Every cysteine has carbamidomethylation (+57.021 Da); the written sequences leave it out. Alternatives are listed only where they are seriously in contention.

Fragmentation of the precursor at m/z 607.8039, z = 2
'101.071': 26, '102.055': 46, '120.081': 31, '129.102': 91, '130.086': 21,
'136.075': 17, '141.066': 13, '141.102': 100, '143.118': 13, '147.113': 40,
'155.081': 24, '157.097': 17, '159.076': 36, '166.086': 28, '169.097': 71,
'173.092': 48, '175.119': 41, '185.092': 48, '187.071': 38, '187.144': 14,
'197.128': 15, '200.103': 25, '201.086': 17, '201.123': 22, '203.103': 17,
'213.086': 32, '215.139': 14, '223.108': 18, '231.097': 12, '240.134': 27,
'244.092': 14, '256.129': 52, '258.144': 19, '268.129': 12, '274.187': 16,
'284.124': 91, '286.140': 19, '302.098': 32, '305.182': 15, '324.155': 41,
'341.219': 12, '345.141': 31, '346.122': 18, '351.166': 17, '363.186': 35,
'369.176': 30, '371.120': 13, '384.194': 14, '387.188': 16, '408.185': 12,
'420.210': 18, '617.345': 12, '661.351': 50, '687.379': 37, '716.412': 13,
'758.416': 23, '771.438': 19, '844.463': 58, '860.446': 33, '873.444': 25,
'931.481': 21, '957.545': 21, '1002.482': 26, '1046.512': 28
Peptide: (+26.02)-AADAGGNLVDSAK
Estimated probability: 0.85
Other contenders: nothing close
PTMs: an acetaldehyde adduct on the N-terminus | Precursor mass error: -0.5 ppm | Share of listed intensity explained: 33% | Cleavages seen: 6 of 12 | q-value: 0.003 | Protein: Antifreeze protein (D9Q98_007843, A0A9D4THP8) | Position in protein: 537-549 | Precursor neutral mass: 1213.593 Da
Peaks accounted for:
m/z 147.113: y1
m/z 305.182: y3
m/z 420.210: y4
m/z 860.446: y9
m/z 931.481: y10
m/z 1046.512: y11
m/z 169.097: b2
m/z 284.124: b3
m/z 129.102: y1-18
m/z 130.086: y1-17
m/z 201.123: y2-17
m/z 141.102: a2
m/z 256.129: a3
m/z 244.092: internal DAG

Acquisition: Biological source: Chlorella vulgaris. The study compares protein extraction from the green alga Chlorella vulgaris by classical microwave treatment and by a self-developed spark discharge (plasma), and looks at protein modifications to judge which method is gentler. Proteins were recovered from the supernatant and the pellet, processed either directly after treatment or after 2 h incubation on ice. Experimental condition: material: whole cells; treatment: spark discharge; extract: pellet; time: directly processed. Proteolysis: trypsin. Tandem mass spectra were obtained on Q Exactive by means of HCD fragmentation.